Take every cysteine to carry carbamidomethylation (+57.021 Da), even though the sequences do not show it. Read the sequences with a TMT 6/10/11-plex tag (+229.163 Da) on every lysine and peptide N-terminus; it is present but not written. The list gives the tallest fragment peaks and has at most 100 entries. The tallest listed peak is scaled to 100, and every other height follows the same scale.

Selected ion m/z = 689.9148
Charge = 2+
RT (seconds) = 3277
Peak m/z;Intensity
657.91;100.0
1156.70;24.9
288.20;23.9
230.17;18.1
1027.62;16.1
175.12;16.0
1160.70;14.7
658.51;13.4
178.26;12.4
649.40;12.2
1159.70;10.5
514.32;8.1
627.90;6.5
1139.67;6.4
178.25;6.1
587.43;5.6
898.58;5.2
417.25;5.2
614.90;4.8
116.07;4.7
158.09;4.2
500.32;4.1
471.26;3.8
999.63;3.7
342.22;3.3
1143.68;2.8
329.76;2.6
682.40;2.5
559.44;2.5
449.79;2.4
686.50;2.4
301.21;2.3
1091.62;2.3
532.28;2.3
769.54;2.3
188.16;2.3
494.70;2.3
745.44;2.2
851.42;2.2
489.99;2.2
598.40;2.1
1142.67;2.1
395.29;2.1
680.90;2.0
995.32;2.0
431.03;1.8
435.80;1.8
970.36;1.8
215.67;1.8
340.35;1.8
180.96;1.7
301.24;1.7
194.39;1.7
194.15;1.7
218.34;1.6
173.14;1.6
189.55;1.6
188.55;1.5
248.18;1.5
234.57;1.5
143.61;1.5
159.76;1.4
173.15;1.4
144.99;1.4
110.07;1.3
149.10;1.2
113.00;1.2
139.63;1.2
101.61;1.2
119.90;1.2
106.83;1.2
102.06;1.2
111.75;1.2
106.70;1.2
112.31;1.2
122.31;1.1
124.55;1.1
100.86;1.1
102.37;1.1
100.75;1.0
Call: KVM(ox)EEIR
Est. probability: 0.95
Modifications: oxidation on M3 | Formula: C54[13C]8H109N13[15N]2O17S | Monoisotopic mass: 1377.8056 Da | Mass error: +6.9 ppm | Backbone bonds with an ion: 5 of 6 | Source protein: ATPase AAA-2 domain protein (Dhaf_0389, B8G1T3) | Organism: Desulfitobacterium hafniense | Order taken from the database: M3-E4
Identified fragments:
175.12: y1+ +R
288.20: y2+ +I
417.25: y3+ +E
587.43: b1+ +K
686.50: b2+ +V
1091.62: b5+ +M(ox)EE
158.09: y1-NH3+
769.54: b3-CH4SO+
898.58: b4-CH4SO+
1027.62: b5-CH4SO+
559.44: a1+
658.51: a2+
657.91: prec-CH4SO++
102.06: immonium E
230.17: tag ion

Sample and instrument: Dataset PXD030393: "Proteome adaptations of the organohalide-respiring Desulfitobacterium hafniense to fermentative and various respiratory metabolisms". Sampled organism(s): Desulfitobacterium hafniense DCB-2. Conditions of this sample: strain: DCB-2; material: cells; extract: OFF-Gel peptide fraction; fraction: 07. The peptides come from proteins digested with trypsin. Acquisition: HCD on Orbitrap Fusion Lumos.